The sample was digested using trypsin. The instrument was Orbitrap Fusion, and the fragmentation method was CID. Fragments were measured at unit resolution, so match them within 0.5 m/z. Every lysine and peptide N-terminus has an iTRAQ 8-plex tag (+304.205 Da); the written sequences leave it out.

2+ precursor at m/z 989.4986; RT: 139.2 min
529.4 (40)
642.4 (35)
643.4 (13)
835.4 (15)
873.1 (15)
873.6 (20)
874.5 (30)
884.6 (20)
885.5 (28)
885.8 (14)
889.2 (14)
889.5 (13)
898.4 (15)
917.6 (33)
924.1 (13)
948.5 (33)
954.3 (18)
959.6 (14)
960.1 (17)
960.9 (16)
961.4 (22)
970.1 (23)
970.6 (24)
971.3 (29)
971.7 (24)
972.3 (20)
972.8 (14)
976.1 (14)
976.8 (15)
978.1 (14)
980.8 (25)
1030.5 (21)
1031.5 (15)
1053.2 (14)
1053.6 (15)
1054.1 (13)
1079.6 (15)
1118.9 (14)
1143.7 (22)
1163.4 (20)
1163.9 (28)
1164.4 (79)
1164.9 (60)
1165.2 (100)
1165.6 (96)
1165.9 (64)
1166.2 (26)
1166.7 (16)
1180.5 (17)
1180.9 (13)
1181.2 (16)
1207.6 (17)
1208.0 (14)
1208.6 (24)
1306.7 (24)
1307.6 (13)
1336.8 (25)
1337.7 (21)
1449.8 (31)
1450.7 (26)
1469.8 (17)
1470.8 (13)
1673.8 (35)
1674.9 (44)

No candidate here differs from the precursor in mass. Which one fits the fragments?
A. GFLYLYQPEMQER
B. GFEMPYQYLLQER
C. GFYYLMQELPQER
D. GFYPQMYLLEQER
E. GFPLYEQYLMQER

Candidate C.

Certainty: secure
Marked peaks:
y4: 529.4
y5: 642.4
y8: 1030.5
y9: 1143.7
y10: 1306.7
y11: 1469.8
b4: 835.4
b5: 948.5
b6: 1079.6
b7: 1207.6
b8: 1336.8
b9: 1449.8
b11: 1674.9
prec-18^2: 980.8
y5+i: 643.4
y8+i: 1031.5
y10+i: 1307.6
b8+i: 1337.7
b9+i: 1450.7
y11+i: 1470.8